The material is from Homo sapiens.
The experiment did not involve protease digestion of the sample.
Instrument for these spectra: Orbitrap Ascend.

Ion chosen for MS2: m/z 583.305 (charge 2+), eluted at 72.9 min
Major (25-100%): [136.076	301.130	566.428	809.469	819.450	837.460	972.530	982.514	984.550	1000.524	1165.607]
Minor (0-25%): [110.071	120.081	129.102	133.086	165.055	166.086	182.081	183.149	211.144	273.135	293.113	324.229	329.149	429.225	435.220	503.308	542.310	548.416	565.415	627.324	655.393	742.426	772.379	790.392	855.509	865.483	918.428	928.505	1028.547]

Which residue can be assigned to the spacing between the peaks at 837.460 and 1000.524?
The residue mass of tyrosine (Y) is 163.063, which matches the gap of 163.064.

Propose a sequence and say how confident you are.
* HYKPTPLYF [99%]

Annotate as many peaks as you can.
110.071 = imm(H); 120.081 = imm(F); 136.076 = imm(Y); 166.086 = y1; 183.149 = int. PL-CO; 211.144 = int. PL; 273.135 = a2; 301.130 = b2; 329.149 = y2; 429.225 = b3; 627.324 = b5; 809.469 = a7; 819.450 = b7-H2O; 837.460 = b7; 865.483 = y7; 972.530 = a8; 982.514 = b8-H2O; 1000.524 = b8; 1028.547 = y8; 1165.607 = p